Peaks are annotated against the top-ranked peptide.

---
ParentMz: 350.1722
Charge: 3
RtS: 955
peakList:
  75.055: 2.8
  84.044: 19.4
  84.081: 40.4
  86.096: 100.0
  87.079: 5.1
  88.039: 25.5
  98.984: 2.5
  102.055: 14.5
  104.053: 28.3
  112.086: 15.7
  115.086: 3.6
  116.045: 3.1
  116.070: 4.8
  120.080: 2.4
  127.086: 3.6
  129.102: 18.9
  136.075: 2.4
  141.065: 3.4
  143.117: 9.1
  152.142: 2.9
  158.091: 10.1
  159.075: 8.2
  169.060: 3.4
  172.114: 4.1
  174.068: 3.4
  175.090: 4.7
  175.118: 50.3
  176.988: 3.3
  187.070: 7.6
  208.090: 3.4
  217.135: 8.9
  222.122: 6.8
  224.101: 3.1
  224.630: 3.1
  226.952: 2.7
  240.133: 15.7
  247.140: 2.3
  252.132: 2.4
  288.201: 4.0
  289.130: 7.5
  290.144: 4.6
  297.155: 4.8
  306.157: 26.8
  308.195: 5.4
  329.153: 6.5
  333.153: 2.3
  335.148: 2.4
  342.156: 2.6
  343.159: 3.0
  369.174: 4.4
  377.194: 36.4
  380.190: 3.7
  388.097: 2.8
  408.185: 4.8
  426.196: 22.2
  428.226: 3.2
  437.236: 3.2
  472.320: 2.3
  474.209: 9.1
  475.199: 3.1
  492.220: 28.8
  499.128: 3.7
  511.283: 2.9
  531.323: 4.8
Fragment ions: 84.044 = immonium E-H2O | 84.081 = immonium K-NH3 | 86.096 = immonium L/I | 88.039 = immonium D | 102.055 = a1 | 104.053 = immonium M | 112.086 = immonium R-NH3 | 158.091 = y1-NH3 | 159.075 = internal-EG-CO | 169.060 = internal-EG-H2O | 175.118 = y1 | 187.070 = internal-EG | 240.133 = b2-H2O | 289.130 = y2-NH3 | 306.157 = y2 | 369.174 = b3-H2O | 377.194 = y3 | 426.196 = b4-H2O | 474.209 = y4-H2O | 475.199 = y4-NH3 | 492.220 = y4
Putative IDs:
  EKEGLDAMR | 0.98
Modifications: none | Bond coverage: 4 of 8 | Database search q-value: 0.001 | Protein: ATP-citrate lyase, beta subunit (aclB, A0A0K2G827) | Residues: 362-370 | Precursor neutral mass: 1047.495 Da

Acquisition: Derived from Nitrospira moscoviensis. Experimental condition: run type: fraction series; strain: M-1; genome: NZ_CP011801.1; material: cells; medium: NOB mineral salts medium with nitrite; setting: membrane bioreactor, steady state; extract: soluble protein fraction, high pH reversed-phase fractionated; fraction: high pH fraction 1. The protein sample was treated with trypsin for digestion. Instrument = Q Exactive.